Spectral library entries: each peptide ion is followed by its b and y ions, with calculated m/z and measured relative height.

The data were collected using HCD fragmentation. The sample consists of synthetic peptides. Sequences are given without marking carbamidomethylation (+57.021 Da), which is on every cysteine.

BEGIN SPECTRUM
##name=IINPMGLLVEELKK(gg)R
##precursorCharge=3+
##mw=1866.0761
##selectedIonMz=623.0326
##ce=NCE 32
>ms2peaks
175.119|6 <y1>
227.175|31 <b2>
341.218|11 <b3>
417.257|8 <y2>
458.764|2 <y6++>
508.298|4 <y7++>
545.352|6 <y3>
564.840|8 <y8++>
621.382|3 <y9++>
626.333|7 <b6>
649.893|31 <y10++>
658.436|7 <y4>
715.413|21 <y11++>
763.940|100 <y12++>
787.478|11 <y5>
820.961|65 <y13++>
877.503|6 <y14++>
916.521|27 <y6>
1015.589|29 <y7>
1128.674|24 <y8>
1241.758|4 <y9>
1298.779|16 <y10>
1429.820|3 <y11>
END SPECTRUM

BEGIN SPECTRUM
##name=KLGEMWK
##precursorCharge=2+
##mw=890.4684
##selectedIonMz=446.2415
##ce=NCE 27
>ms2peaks
147.113|25 <y1>
242.186|7 <b2>
333.192|19 <y2>
428.250|4 <b4>
464.233|12 <y3>
559.291|9 <b5>
593.275|4 <y4>
650.297|85 <y5>
745.370|14 <b6>
763.381|100 <y6>
END SPECTRUM

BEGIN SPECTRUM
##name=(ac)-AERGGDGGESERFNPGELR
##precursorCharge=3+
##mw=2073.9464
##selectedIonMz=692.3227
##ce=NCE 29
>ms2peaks
175.119|22 <y1>
243.098|2 <b2>
286.164|3 <y5++>
288.203|83 <y2>
343.185|1 <y6++>
399.199|8 <b3>
474.267|2 <y4>
494.770|15 <y8++>
513.242|1 <b5>
559.291|3 <y9++>
571.320|21 <y5>
602.807|32 <y10++>
622.269|10 <b12++>
628.269|55 <b6>
667.328|1 <y11++>
685.363|6 <y6>
695.803|4 <b13++>
724.350|88 <y13++>
742.311|6 <b8>
752.824|20 <b14++>
781.863|3 <y14++>
810.374|7 <y15++>
829.861|10 <b16++>
832.431|11 <y7>
838.885|32 <y16++>
871.354|18 <b9>
894.383|100 <b17++>
950.925|11 <b18++>
958.386|3 <b10>
1087.429|6 <b11>
END SPECTRUM

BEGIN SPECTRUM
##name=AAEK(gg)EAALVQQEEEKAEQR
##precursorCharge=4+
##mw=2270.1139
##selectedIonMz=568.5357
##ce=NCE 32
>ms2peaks
143.081|15 <b2>
175.119|14 <y1>
297.151|7 <y7+++>
303.178|18 <y2>
380.701|8 <y6++>
425.537|9 <y10+++>
432.220|15 <y3>
445.222|7 <y7++>
503.257|40 <y4>
509.744|14 <y8++>
514.262|12 <b4>
573.773|20 <y9++>
631.352|23 <y5>
637.802|71 <y10++>
643.305|15 <b5>
667.340|17 <y16+++>
687.336|100 <y11++>
714.342|26 <b6>
743.878|34 <y12++>
760.395|25 <y6>
779.397|27 <y13++>
785.379|55 <b7>
814.916|15 <y14++>
879.437|15 <y15++>
889.437|24 <y7>
898.463|52 <b8>
997.531|8 <b9>
1018.480|38 <y8>
1146.539|18 <y9>
END SPECTRUM

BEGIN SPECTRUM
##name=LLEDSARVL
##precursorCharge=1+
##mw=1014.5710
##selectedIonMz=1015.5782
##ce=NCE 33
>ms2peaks
227.175|11 <b2>
231.170|3 <y2>
387.271|5 <y3>
458.309|6 <y4>
471.245|9 <b4>
545.341|100 <y5>
558.277|4 <b5>
629.314|5 <b6>
660.367|27 <y6>
785.415|39 <b7>
884.484|12 <b8>
902.494|55 <y8>
END SPECTRUM

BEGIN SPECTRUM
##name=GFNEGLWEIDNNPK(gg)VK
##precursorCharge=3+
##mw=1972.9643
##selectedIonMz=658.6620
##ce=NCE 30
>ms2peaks
147.113|17 <y1>
205.097|32 <b2>
246.181|13 <y2>
293.190|9 <y4++>
319.140|15 <b3>
448.183|7 <b4>
464.746|4 <y7++>
488.319|7 <y3>
505.204|2 <b5>
521.288|5 <y8++>
585.372|100 <y4>
585.809|4 <y9++>
618.288|5 <b6>
678.849|20 <y10++>
699.415|21 <y5>
735.391|5 <y11++>
763.902|10 <y12++>
804.367|4 <b7>
813.458|31 <y6>
828.423|8 <y13++>
885.444|12 <y14++>
928.485|81 <y7>
933.410|4 <b8>
1041.569|52 <y8>
1170.611|34 <y9>
1356.691|18 <y10>
END SPECTRUM

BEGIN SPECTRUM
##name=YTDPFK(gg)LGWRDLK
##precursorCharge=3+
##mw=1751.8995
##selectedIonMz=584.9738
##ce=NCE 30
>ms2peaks
147.113|9 <y1>
260.197|23 <y2>
265.118|12 <b2>
380.145|6 <b3>
531.325|2 <y4>
565.327|5 <y8++>
638.862|9 <y9++>
687.388|100 <y10++>
717.404|3 <y5>
744.902|51 <y11++>
747.362|4 <b11++>
774.426|14 <y6>
795.425|36 <y12++>
887.510|13 <y7>
1129.648|3 <y8>
END SPECTRUM